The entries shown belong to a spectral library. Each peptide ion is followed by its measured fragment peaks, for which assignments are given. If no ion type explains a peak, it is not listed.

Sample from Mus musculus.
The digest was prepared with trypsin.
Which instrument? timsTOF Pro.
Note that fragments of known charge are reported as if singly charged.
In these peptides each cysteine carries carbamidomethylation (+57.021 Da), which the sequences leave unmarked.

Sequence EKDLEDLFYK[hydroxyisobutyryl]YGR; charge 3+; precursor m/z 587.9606
358.1602 | 0.051 (internal DLE)
386.6997 | 0.074 (y5 2+)
395.2034 | 0.272 (y3)
460.2376 | 0.237 (y6 2+)
468.2444 | 0.067 (b4-H2O)
487.2351 | 0.084 (b8-NH3 2+)
495.7425 | 0.067 (b8 2+)
577.2756 | 0.064 (b9 2+)
597.2850 | 0.098 (b5-H2O)
609.3357 | 1.000 (y4)
615.2936 | 0.087 (b5)
712.3054 | 0.109 (b6-H2O)
730.3279 | 0.240 (b6)
772.3962 | 0.743 (y5)
794.3809 | 0.059 (b12 2+)
815.4185 | 0.038 (a7)
825.3990 | 0.275 (b7-H2O)
843.4071 | 0.697 (b7)
919.4657 | 0.526 (y6)
990.4788 | 0.174 (b8)
1032.5413 | 0.106 (y7)
1367.6775 | 0.230 (b10)
Match probability: 0.90

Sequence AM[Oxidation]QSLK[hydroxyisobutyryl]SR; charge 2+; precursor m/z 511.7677
262.1510 | 0.069 (y2)
434.1695 | 0.026 (b4)
476.2406 | 0.041 (y7 2+)
476.2815 | 0.088 (y3)
589.3640 | 0.121 (y4)
658.3781 | 0.016 (y5-H2O)
676.3948 | 0.416 (y5)
761.3817 | 0.061 (b6)
786.4420 | 0.013 (y6-H2O)
787.4274 | 0.107 (y6-NH3)
804.4586 | 0.702 (y6)
830.4130 | 0.011 (b7-H2O)
848.4200 | 0.017 (b7)
934.4646 | 0.040 (y7-NH3)
951.4949 | 0.015 (y7)
1022.5291 | 1.000 (prec)
Match probability: 0.90